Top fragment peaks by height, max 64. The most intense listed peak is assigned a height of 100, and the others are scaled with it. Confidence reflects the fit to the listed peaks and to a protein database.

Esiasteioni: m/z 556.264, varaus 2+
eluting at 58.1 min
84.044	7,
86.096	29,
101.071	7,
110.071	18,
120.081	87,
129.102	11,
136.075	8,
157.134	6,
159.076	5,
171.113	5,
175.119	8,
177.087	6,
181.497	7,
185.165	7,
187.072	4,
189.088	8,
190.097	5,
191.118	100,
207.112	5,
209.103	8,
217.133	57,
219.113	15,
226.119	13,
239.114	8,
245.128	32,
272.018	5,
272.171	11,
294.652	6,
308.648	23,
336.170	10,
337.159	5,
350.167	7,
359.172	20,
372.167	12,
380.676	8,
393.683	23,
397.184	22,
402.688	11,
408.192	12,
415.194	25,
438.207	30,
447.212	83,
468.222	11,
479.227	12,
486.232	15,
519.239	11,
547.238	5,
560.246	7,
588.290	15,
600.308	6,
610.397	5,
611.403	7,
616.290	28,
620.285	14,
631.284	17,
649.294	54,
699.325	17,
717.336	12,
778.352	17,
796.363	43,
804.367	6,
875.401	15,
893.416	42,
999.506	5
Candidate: AFPFYAHTSA
Est. probability: 0.99
Could also be: n/a
Mods: none
Formula: C54H70N12O14
Intensity explained: 71%
Bond coverage: 6 of 9
Species: Toxoplasma gondii
Neutral mass: 1110.513 Da
Order not fixed by the main ion series: A1-F2, H7-T8, S9-A10
Fragment assignments: immonium H at 110.071; immonium F at 120.081; immonium Y at 136.075; y2-H2O at 159.076; y2 at 177.087; internal-TS at 189.088; a2 at 191.118; internal-AH at 209.103; internal-FP-CO at 217.133; b2 at 219.113; internal-HT at 239.114; internal-FP at 245.128; internal-YAH at 372.167; y4-H2O at 397.184; internal-PFY at 408.192; y4 at 415.194; y8-H2O^2+ at 438.207; y8^2+ at 447.212; b8^2+ at 468.222; internal-PFYA at 479.227; y5 at 486.232; internal-FYAH at 519.239; internal-PFYAH at 616.290; y6-H2O at 631.284; y6 at 649.294; internal-PFYAHT at 717.336; y7-H2O at 778.352; y7 at 796.363; y8-H2O at 875.401; y8 at 893.416

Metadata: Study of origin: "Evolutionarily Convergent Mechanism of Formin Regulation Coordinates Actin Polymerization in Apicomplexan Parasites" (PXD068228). Sample from Toxoplasma gondii ME49. The sample: strain: ME49; extract: in-gel tryptic digest. Proteins were proteolysed with trypsin. The peptides were measured on Orbitrap Eclipse.